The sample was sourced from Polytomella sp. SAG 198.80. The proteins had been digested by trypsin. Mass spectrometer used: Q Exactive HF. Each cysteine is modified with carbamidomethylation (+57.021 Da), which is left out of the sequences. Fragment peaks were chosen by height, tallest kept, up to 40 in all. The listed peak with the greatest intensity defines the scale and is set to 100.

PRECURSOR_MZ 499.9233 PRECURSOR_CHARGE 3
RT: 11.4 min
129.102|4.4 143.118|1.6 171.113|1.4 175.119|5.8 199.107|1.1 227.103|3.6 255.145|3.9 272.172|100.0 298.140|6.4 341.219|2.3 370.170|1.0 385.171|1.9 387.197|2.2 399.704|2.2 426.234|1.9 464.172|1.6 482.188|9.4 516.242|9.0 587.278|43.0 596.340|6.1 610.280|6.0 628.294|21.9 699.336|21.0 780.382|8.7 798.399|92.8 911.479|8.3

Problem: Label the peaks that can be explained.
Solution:
175.119	y1+
272.172	y2+
387.197	y3+
516.242	y4+
587.278	y5+
171.113	b2+
596.340	b6+
798.399	b8+
399.704	b8++
911.479	b9+
255.145	y2-NH3+
370.170	y3-NH3+
780.382	b8-H2O+
143.118	a2+
199.107	internal-PE-CO
227.103	internal-PE
298.140	internal-PEA
385.171	internal-PEAS
426.234	internal-AKPE

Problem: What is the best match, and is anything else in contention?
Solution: VAKPEASDIAEDPR
Estimated probability: 99%

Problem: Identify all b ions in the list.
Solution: b2, b6, b8 and b9.

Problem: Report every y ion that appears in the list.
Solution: y1, y2, y3, y4 and y5.

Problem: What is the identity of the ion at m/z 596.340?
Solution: The peak at m/z 596.340 belongs to b6+, i.e. the first 6 residues (VAKPEA), charge 1+.

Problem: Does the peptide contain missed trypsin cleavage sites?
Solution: No.